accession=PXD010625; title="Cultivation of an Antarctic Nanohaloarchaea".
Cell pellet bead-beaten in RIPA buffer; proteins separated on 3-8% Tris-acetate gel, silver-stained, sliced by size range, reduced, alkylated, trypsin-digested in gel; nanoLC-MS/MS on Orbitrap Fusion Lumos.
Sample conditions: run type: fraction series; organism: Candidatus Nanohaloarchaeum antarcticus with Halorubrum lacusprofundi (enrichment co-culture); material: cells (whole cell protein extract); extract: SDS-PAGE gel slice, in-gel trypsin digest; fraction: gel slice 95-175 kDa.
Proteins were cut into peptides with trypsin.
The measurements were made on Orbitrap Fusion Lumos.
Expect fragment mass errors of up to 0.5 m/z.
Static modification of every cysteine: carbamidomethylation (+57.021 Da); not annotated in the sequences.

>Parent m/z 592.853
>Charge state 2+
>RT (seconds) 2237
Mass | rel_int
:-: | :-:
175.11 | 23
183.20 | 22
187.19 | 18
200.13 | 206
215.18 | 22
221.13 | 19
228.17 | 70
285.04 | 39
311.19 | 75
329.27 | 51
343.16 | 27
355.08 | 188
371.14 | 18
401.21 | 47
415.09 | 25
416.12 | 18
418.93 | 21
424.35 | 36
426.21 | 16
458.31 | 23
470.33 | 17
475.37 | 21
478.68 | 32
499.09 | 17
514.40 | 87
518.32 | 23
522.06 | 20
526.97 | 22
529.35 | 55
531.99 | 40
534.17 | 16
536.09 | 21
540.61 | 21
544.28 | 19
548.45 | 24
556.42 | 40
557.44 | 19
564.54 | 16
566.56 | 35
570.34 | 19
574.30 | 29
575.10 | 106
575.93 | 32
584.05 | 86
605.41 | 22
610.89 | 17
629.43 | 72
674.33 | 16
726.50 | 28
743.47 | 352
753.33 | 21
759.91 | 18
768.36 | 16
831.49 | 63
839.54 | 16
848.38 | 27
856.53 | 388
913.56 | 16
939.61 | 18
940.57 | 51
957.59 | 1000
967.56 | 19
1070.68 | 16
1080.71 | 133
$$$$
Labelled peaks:
- y1 +R, 175.11
- y3 +LI, 401.21
- y4 +I, 514.40
- y5 +D, 629.43
- y6 +N, 743.47
- y7 +I, 856.53
- y8 +T, 957.59
- b2 +NL, 228.17
- b3 +T, 329.27
- b5 +IN, 556.42
- y6-17, 726.50
- y8-17, 940.57
- b3-18, 311.19
- b4-18, 424.35
- a2, 200.13
- precursor-18(2+), 584.05
- b5 M+1, 557.44
Candidate peptides:
1. NLTINDILIR, probability 0.99
PTMs: none; Formula: C52H93N15O16; Calculated mass: 1183.6925 Da; Intensity explained: 64%; Backbone bonds with an ion: 7 of 9; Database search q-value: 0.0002